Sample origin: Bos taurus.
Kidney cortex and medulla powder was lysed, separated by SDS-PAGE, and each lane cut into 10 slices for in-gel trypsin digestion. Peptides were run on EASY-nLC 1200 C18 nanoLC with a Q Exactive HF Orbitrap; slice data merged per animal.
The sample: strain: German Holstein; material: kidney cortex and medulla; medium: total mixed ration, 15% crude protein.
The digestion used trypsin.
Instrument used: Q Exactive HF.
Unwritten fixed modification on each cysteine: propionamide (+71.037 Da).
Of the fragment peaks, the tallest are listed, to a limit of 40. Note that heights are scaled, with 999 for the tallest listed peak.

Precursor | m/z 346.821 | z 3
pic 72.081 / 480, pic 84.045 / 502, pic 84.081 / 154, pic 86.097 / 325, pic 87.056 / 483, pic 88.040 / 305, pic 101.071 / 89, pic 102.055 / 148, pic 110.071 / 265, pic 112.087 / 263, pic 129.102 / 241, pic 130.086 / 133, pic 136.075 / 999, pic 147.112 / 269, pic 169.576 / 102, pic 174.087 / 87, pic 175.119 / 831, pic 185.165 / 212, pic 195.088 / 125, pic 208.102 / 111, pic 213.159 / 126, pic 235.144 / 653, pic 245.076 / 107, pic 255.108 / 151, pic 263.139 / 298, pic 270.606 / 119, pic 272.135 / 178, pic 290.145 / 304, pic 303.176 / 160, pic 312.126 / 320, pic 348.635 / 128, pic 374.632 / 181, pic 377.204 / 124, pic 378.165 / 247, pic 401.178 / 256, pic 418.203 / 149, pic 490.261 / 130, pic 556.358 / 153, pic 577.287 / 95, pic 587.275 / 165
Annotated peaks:
136.075,imm Y
175.119,y(1)
235.144,a(2)
84.045,imm E-H2O
87.056,imm N
72.081,imm V
88.040,imm D
290.145,y(2)
263.139,b(2)
112.087,imm R-NH3
401.178,y(3)-NH3
378.165,b(3)
272.135,y(2)-H2O
418.203,y(3)
102.055,imm E
245.076,int(DE)
101.071,imm Q
Peptide: YVDENQDR
P(correct): 0.95
Formula: C42H63N13O18; Theoretical neutral mass: 1037.4414 Da; From protein: Cytosolic non-specific dipeptidase (CNDP2, Q3ZC84); Location: 10-17; Residues whose order the peaks leave open: Y1-V2, E4-N5